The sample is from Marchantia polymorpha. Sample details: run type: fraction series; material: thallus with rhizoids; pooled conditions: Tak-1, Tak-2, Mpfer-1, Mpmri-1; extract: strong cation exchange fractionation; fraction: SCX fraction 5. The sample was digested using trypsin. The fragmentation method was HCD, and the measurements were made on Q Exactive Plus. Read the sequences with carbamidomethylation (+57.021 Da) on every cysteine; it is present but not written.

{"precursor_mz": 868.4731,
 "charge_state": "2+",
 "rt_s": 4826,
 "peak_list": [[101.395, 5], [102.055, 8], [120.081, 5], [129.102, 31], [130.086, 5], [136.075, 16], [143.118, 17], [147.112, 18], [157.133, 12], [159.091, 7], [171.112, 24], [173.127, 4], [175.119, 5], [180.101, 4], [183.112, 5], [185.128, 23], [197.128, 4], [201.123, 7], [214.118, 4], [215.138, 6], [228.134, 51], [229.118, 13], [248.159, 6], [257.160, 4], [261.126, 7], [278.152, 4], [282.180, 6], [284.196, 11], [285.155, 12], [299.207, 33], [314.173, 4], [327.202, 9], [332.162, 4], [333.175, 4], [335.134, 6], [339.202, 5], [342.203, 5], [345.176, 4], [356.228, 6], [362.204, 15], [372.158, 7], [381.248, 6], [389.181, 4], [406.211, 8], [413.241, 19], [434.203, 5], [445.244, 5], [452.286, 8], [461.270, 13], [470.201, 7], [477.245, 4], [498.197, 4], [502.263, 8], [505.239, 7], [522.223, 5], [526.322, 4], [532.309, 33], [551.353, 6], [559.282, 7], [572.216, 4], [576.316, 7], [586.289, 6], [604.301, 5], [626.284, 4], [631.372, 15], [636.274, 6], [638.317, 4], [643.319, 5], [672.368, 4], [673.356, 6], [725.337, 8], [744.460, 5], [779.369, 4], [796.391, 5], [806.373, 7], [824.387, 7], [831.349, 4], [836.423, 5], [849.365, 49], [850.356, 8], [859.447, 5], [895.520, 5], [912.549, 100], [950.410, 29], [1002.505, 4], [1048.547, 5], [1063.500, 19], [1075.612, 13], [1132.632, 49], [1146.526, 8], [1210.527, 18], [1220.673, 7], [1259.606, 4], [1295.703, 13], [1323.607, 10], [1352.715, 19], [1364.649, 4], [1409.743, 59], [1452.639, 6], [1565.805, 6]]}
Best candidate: AVGVGGYGYPALVAVNTK (prob. 0.99)
Modifications: none
Molecular formula: C80H126N20O23
Precursor mass error: +0.7 ppm
Matched intensity: 62%
Bond coverage: 15 of 17
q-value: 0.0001
Neutral mass: 1734.932 Da
Order not fixed by the main ion series: A1-V2, P10-A11
What each peak is:
129.102 → y1-H2O
130.086 → y1-NH3
136.075 → Y immonium
143.118 → a2
147.112 → y1
157.133 → internal-AL-CO
171.112 → b2
185.128 → internal-AL
214.118 → internal-VN
228.134 → b3
248.159 → y2
282.180 → internal-PAL
284.196 → internal-ALV
285.155 → internal-AVN
299.207 → a4
327.202 → b4
332.162 → internal-YPA
335.134 → internal-GGYG
345.176 → y3-NH3
362.204 → y3
381.248 → internal-PALV
389.181 → internal-GYPA
445.244 → internal-YPAL
452.286 → internal-PALVA
461.270 → y4
532.309 → y5
551.353 → internal-PALVAV
576.316 → a7
604.301 → b7
631.372 → y6
643.319 → b8-H2O
744.460 → y7
796.391 → a9
806.373 → b9-H2O
824.387 → b9
895.520 → y9-NH3
912.549 → y9
1075.612 → y10
1132.632 → y11
1295.703 → y12
1352.715 → y13
1409.743 → y14